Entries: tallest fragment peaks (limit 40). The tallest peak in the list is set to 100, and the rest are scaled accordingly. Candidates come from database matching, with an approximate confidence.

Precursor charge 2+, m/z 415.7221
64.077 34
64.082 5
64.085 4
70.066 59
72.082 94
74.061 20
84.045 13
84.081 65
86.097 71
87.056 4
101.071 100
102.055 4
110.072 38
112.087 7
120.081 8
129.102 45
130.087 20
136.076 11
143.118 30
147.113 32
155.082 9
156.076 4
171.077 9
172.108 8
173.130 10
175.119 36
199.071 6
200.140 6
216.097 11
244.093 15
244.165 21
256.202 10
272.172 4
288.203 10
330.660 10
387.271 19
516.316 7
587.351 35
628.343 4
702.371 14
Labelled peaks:
mz,ion
72.082,imm(V)
84.045,imm(E-H2O)
86.097,imm(L/I)
101.071,a1
102.055,imm(E)
112.087,imm(R-NH3)
175.119,y1
216.097,a2
244.093,b2
288.203,y2
387.271,y3
516.316,y4
587.351,y5
Putative IDs:
#1 (cam)-ADAEVLR, likely, 65%
Neutral mass: 829.430 Da

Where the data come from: The sample was sourced from Mus musculus. Experimental condition: strain: NOD; material: pancreatic islets. Peptides were produced with trypsin as the protease. Measurements were performed with timsTOF as the instrument. Note that fragments of known charge are reported as if singly charged.